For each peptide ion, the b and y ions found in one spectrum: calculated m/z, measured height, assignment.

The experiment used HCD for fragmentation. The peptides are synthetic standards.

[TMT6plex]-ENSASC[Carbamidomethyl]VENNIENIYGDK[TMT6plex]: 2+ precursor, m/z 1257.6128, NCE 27
359.2128 14 b1
376.2757 100 y1
473.2557 7 b2
491.3027 8 y2
548.3242 36 y3
560.2878 8 b3
631.3249 18 b4
711.3875 40 y4
718.3569 12 b5
824.4716 8 y5
878.3876 8 b6
938.5145 17 y6
977.4559 13 b7
1067.5570 14 y7
1078.5100 2 y17 2+
1106.4985 15 b8
1180.6411 6 y8
1220.5415 6 b9
1294.6841 4 y9
1334.5844 5 b10
1408.7269 8 y10
1447.6685 6 b11
1537.7695 5 y11
1576.7111 4 b12
1636.8380 2 y12
1690.7540 2 b13
1796.8687 1 y13
1803.8380 4 b14
1883.9006 1 y14

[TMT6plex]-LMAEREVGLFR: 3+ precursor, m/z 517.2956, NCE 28
175.1190 97 y1
322.1874 9 y2
343.2543 22 b1
415.7414 42 b5 2+
438.7561 95 y7 2+
474.2948 14 b2
480.2627 37 b6 2+
492.2929 69 y4
503.2774 33 y8 2+
529.7969 14 b7 2+
538.7960 9 y9 2+
545.3318 31 b3
558.3077 23 b8 2+
591.3613 33 y5
604.3162 23 y10 2+
614.8497 97 b9 2+
674.3745 62 b4
688.3839 100 b10 2+
720.4039 33 y6

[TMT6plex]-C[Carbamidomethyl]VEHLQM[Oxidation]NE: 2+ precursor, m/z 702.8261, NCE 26
262.1034 4 y2
378.1890 9 b4 2+
390.2009 3 b1
409.1388 40 y3
434.7310 9 b5 2+
489.2693 7 b2
498.7603 62 b6 2+
537.1973 25 y4
572.2781 100 b7 2+
618.3119 24 b3
629.2995 89 b8 2+
650.2814 16 y5
755.3708 49 b4
787.3403 12 y6
868.4548 56 b5
916.3829 3 y7
996.5134 39 b6
1143.5488 2 b7

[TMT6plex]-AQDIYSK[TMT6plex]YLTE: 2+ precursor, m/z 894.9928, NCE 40
249.1081 4 y2
301.2073 34 b1
429.2659 17 b2
544.2928 100 b3
632.8687 22 b7 2+
657.3769 28 b4
714.4004 15 b8 2+
770.9424 6 b9 2+
820.4402 20 b5
821.4662 5 b10 2+
882.5134 5 y5
907.4723 9 b6
969.5454 7 y6
1132.6088 5 y7
1245.6929 5 y8
1360.7197 1 y9

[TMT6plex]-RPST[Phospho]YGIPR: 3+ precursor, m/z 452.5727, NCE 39
175.1190 78 y1
193.6393 18 b1 2+
242.1657 15 b2 2+
272.1717 54 y2
285.6817 12 b3 2+
385.2558 12 y3
386.2713 8 b1
442.2773 100 y4
486.2311 8 b6 2+
605.3406 50 y5

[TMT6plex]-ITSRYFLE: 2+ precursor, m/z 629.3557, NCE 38
148.0604 29 y1
261.1445 56 y2
343.2543 79 b1
344.2212 100 b4 2+
425.7528 29 b5 2+
444.3019 33 b2
499.2870 73 b6 2+
531.3340 15 b3
555.8291 81 b7 2+
687.4351 8 b4
727.3774 10 y5
814.4094 21 y6
915.4570 94 y7

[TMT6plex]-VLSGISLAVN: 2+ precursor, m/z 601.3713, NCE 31
133.0608 30 y1
232.1292 22 y2
586.3762 16 b4
699.4603 29 b5
786.4922 93 b6
899.5764 45 b7
970.6135 100 b8

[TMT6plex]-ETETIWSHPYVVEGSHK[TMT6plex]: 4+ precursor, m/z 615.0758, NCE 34
257.1710 34 y2 2+
300.6870 8 y3 2+
329.1977 19 y4 2+
359.2128 3 b1
376.2757 36 y1
393.7190 7 y5 2+
415.5661 6 y9 3+
443.2532 9 y6 2+
460.2605 4 b2
461.2524 8 y10 3+
490.2631 3 y11 3+
492.7874 14 y7 2+
513.3347 19 y2
552.2895 5 y12 3+
574.3191 10 y8 2+
589.3031 11 b3
589.9842 1 y13 3+
600.3667 8 y3
607.3062 11 b8 2+
622.8455 100 y9 2+
623.6667 1 y14 3+
657.3881 23 y4
690.3508 30 b4
691.3749 14 y10 2+
700.3635 1 y16 3+
734.8909 9 y11 2+
737.3642 11 b10 2+
786.4307 19 y5
786.8984 15 b11 2+
803.4348 37 b5
827.9306 7 y12 2+
836.4326 10 b12 2+
885.4991 12 y6
900.9539 5 b13 2+
929.4647 8 b14 2+
972.9807 3 b15 2+
984.5676 4 y7
989.5141 10 b6
1076.5461 21 b7
1147.6309 2 y8
1213.6051 4 b8
1244.6836 4 y9

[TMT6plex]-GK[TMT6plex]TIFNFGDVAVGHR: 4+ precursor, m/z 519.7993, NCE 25
175.1190 5 y1
185.1033 2 y3 2+
234.6375 8 y4 2+
270.1561 10 y5 2+
312.1779 3 y2
319.6903 9 y6 2+
369.1993 34 y3
373.2523 2 b3 2+
377.2037 3 y7 2+
405.7145 4 y8 2+
429.7943 24 b4 2+
468.2677 39 y4
479.2487 2 y9 2+
503.3285 20 b5 2+
539.3049 58 y5
560.3500 69 b6 2+
633.8842 9 b7 2+
638.3733 10 y6
662.3949 10 b8 2+
719.9084 100 b9 2+
753.4002 11 y7
769.4426 18 b10 2+
804.9611 17 b11 2+
810.4217 13 y8
883.0061 1 b13 2+
957.4901 1 y9